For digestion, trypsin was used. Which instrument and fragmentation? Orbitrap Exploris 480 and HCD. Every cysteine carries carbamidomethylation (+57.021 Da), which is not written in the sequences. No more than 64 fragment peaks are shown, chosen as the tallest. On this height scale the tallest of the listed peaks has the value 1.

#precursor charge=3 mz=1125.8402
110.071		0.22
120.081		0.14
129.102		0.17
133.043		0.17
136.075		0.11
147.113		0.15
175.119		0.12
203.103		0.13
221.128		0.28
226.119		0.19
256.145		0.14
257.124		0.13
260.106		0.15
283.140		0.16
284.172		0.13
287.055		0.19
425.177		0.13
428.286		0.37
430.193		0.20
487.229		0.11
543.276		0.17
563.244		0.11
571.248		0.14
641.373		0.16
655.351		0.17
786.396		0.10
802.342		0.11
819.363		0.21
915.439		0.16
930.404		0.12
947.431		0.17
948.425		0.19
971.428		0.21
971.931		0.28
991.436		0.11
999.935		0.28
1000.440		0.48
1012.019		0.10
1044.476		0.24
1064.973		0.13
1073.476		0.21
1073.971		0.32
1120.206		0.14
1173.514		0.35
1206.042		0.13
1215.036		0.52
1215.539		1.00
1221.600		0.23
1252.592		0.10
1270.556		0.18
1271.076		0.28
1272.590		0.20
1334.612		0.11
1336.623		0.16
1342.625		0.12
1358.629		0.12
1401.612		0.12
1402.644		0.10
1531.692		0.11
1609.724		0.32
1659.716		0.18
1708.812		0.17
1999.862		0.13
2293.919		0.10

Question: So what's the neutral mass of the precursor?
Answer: Subtract 1.00728 from the m/z and multiply the result by 3: 3374.499 Da.

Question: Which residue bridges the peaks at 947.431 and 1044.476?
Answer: Gap: 97.045 | Match: proline (P) | Residue mass: 97.053

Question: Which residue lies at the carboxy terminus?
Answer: Lysine, symbol K.

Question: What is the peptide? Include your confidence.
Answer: TFQGEQQQPWFGPGQEEEVEEEMSGQVHK
Chance of being right: 0.99

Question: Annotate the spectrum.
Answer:
- 110.07: immonium H
- 120.08: immonium F
- 129.10: y1-H2O
- 147.11: y1
- 221.13: a2
- 226.12: internal QP
- 257.12: internal QQ
- 283.14: internal PGQ
- 284.17: y2
- 563.24: b5
- 655.35: y6
- 786.40: y7
- 802.34: b7-NH3
- 819.36: b7
- 915.44: y8
- 930.40: b8-NH3
- 947.43: b8
- 971.43: y17++
- 971.93: y17++ 13C
- 991.44: y18-NH3++
- 999.94: y18++
- 1000.44: y26+++
- 1044.48: b9
- 1064.97: y19-NH3++
- 1073.48: y19++
- 1073.97: y19++ 13C
- 1173.51: y10
- 1206.04: y21-H2O++
- 1215.04: y21++
- 1215.54: y21++ 13C
- 1270.56: y22-NH3++
- 1272.59: y11
- 1401.61: y12
- 1531.69: b13
- 1659.72: y14